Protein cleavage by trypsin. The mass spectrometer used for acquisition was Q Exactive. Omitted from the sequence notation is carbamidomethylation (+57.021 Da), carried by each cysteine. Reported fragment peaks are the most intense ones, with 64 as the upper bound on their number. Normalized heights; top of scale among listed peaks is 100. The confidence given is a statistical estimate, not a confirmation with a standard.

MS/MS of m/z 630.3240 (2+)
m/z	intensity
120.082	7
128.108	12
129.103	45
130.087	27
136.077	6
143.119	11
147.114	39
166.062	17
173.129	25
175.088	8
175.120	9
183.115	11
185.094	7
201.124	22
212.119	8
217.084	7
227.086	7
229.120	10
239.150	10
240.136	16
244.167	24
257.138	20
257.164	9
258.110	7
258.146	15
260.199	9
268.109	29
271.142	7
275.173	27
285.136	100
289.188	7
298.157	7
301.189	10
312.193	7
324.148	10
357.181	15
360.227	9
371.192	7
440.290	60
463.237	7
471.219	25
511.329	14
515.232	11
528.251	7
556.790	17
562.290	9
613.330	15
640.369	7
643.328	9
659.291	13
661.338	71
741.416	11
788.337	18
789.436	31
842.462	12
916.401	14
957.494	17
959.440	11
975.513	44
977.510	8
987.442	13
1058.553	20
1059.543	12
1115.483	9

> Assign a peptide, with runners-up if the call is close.
FHWKPTCGVK (prob. 99%)

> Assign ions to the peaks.
147.114 -> y1, 463.237 -> y4, 661.338 -> y6, 789.436 -> y7, 975.513 -> y8, 556.790 -> y9²⁺, 285.136 -> b2, 471.219 -> b3, 129.103 -> y1-H2O, 130.087 -> y1-NH3, 643.328 -> y6-H2O, 957.494 -> y8-H2O, 257.138 -> a2, 515.232 -> internal-PTCGV, 120.082 -> imm. F

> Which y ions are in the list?
y1, y4, y6, y7, y8 and y9.

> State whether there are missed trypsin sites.
No missed cleavages.

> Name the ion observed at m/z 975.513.
You are looking at y8 at m/z 975.513, which corresponds to the last 8 residues (WKPTCGVK), charge 1+.

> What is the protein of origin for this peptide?
Catalase-2 (CAT2, P25819), residues 224 to 233; the same sequence is also encoded elsewhere (other genes: 3).